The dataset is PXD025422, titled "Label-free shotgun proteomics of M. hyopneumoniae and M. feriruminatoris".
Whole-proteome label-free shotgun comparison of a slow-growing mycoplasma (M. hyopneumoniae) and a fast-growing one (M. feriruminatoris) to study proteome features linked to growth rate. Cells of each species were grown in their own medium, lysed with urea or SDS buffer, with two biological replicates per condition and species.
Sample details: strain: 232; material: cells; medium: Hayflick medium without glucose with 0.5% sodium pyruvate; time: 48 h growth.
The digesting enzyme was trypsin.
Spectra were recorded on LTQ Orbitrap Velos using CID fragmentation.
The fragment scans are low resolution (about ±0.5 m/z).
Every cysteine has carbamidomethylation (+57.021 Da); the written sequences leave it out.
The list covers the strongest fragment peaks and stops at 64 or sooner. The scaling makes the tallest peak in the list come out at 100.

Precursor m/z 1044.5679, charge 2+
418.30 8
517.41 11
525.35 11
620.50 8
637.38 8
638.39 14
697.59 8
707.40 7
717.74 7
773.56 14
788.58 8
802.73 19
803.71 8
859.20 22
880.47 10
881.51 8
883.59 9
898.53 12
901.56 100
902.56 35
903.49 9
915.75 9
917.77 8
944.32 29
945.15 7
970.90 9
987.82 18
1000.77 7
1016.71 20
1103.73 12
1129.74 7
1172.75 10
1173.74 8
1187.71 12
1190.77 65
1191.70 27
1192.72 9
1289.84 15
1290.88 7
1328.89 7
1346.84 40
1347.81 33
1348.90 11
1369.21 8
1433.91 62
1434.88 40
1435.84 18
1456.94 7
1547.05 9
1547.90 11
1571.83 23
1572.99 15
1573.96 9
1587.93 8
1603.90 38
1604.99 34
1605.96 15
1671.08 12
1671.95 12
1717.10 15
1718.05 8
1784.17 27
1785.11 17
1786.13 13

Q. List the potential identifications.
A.
1) NSGLLGLSGVSSDLRDVISAK	99%

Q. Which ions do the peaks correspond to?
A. 418.30: y_4; 517.41: y_5; 525.35: b_6-NH3; 638.39: b_7-NH3; 717.74: y_14²⁺; 788.58: y_7; 802.73: y_16²⁺; 859.20: y_17²⁺; 883.59: y_8-H2O or b_18-H2O²⁺; 898.53: b_10; 901.56: y_8; 902.56: y_8 13C; 915.75: y_18²⁺; 944.32: y_19²⁺; 987.82: y_20²⁺; 1016.71: y_9; 1103.73: y_10; 1172.75: y_11-H2O; 1187.71: b_13; 1190.77: y_11; 1191.70: y_11 13C; 1289.84: y_12; 1290.88: y_12 13C; 1328.89: y_13-H2O; 1346.84: y_13; 1347.81: y_13 13C; 1433.91: y_14; 1434.88: y_14 13C; 1456.94: b_15; 1547.05: y_15; 1571.83: b_16; 1572.99: b_16 13C; 1603.90: y_16; 1604.99: y_16 13C; 1671.08: b_17; 1671.95: b_17 13C; 1717.10: y_17; 1718.05: y_17 13C; 1784.17: b_18; 1785.11: b_18 13C

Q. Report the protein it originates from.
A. Acetate kinase (ackA, Q600F0, Mesomycoplasma hyopneumoniae), residues 268 to 288.

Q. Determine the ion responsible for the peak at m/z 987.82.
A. The ion observed at m/z 987.82 is y_20²⁺. It represents the last 20 residues (SGLLGLSGVSSDLRDVISAK), charge 2+.

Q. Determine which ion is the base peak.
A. The ion y_8 accounts for m/z 901.56: the last 8 residues (LRDVISAK), charge 1+.

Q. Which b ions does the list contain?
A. b10, b13, b15, b16, b17 and b18.